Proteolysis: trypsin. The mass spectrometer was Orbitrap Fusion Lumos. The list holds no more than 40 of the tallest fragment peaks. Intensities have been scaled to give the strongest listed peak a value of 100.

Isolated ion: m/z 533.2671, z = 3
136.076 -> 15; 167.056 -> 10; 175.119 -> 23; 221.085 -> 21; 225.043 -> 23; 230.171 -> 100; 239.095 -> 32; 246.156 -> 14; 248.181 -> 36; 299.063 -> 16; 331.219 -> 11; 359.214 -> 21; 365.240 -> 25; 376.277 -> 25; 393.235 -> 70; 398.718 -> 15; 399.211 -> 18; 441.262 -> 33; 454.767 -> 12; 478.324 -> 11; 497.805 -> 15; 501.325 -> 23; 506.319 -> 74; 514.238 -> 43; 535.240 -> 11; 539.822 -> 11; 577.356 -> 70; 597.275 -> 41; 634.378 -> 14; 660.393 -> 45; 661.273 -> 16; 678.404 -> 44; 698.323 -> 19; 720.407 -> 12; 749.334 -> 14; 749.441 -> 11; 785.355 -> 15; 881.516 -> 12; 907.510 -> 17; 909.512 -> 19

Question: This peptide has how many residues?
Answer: The peptide has 12 residues.

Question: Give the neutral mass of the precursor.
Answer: Result 1596.779 Da; calc: (m/z − 1.00728) × 3.

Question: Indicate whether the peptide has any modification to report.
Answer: Yes, the peptide bears a TMT 6/10/11-plex tag on the N-terminus, oxidation on M8 and oxidation on H10.

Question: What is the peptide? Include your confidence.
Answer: (tmt)-YLATASTM(ox)DH(ox)AR [highly likely]

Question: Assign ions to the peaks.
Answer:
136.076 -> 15 imm. Y; 167.056 -> 10 n/a; 175.119 -> 23 y1; 221.085 -> 21 n/a; 225.043 -> 23 n/a; 230.171 -> 100 tag ion; 239.095 -> 32 n/a; 246.156 -> 14 y2; 248.181 -> 36 n/a; 299.063 -> 16 n/a; 331.219 -> 11 n/a; 359.214 -> 21 n/a; 365.240 -> 25 a1; 376.277 -> 25 n/a; 393.235 -> 70 b1; 398.718 -> 15 n/a; 399.211 -> 18 y3; 441.262 -> 33 n/a; 454.767 -> 12 n/a; 478.324 -> 11 a2; 497.805 -> 15 n/a; 501.325 -> 23 n/a; 506.319 -> 74 b2; 514.238 -> 43 y4; 535.240 -> 11 n/a; 539.822 -> 11 n/a; 577.356 -> 70 b3; 597.275 -> 41 y5-CH4SO; 634.378 -> 14 n/a; 660.393 -> 45 b4-H2O; 661.273 -> 16 y5; 678.404 -> 44 b4; 698.323 -> 19 y6-CH4SO; 720.407 -> 12 n/a; 749.334 -> 14 n/a; 749.441 -> 11 b5; 785.355 -> 15 y7-CH4SO; 881.516 -> 12 n/a; 907.510 -> 17 n/a; 909.512 -> 19 n/a

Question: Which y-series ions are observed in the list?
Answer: y1, y2, y3, y4 and y5.

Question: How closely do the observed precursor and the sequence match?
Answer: Error +1.6 ppm vs. calculated m/z 533.2662.

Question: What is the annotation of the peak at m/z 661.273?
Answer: The peak at m/z 661.273 is assigned to y5, which represents the last 5 residues (MDHAR), charge 1+.